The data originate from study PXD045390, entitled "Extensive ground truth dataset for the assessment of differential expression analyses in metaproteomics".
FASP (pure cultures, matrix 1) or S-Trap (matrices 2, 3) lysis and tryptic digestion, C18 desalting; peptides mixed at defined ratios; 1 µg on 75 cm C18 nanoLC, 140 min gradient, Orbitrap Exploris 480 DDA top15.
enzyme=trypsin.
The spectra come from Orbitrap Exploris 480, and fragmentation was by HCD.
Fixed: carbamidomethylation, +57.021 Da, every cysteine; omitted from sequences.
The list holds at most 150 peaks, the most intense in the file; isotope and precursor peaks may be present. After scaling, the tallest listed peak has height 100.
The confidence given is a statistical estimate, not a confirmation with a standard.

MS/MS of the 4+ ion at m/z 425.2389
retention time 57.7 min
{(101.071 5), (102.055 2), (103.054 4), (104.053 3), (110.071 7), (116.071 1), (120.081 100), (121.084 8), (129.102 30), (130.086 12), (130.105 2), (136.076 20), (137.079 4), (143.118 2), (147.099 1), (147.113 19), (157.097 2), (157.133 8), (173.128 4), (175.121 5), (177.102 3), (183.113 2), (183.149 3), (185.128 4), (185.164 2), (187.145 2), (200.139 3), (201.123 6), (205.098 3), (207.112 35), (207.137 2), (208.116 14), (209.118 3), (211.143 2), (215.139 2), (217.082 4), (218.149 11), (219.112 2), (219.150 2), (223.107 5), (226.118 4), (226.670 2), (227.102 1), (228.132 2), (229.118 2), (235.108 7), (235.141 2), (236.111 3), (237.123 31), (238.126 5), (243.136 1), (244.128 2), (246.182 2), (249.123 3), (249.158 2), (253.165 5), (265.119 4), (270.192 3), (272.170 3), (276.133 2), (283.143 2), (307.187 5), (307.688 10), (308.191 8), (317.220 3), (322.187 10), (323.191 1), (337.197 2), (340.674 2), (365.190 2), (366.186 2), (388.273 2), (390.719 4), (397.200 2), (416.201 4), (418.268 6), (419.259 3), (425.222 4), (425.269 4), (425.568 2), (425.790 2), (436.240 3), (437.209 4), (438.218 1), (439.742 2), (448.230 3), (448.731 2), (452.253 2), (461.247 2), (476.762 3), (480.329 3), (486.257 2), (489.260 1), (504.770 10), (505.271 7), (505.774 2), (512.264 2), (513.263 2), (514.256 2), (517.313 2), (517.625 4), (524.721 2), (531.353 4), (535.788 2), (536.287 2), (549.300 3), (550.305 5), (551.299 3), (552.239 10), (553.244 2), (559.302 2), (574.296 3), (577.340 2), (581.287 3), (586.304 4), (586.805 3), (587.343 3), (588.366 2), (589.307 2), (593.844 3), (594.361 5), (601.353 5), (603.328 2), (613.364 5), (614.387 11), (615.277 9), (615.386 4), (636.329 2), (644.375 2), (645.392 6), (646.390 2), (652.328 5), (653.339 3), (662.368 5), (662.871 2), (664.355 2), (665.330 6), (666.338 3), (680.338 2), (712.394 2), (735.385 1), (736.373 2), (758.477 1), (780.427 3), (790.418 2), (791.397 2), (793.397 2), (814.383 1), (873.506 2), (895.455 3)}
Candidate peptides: {"FGAVHANKDINLTVAK": 0.99}
Mods: none
Monoisotopic mass: 1696.9261 Da
Intensity explained: 34%
Stretches of unproven order: A6-K8
Ions assigned: 147.113 y1; 218.149 y2; 317.220 y3; 418.268 y4; 531.353 y5; 645.392 y6; 758.477 y7; 873.506 y8; 593.844 y11^2; 662.368 y12^2; 517.625 y15^3; 205.098 b2; 276.133 b3; 512.264 b5; 461.247 b13^3; 129.102 y1-18; 130.086 y1-17; 200.139 y2-18; 201.123 y2-17; 283.143 b6-18^2; 177.102 a2; 110.071 immonium H; 120.081 immonium F; 121.084 immonium F 13C; 130.105 y1-18 13C; 646.390 y6 13C; 662.871 y12^2 13C
Probably mixed in: TYLDKAEAYAK, charge 3, m/z 424.89; its peaks: 265.119 b2; 452.253 y4; 652.328 y6; 780.427 y7; 895.455 y8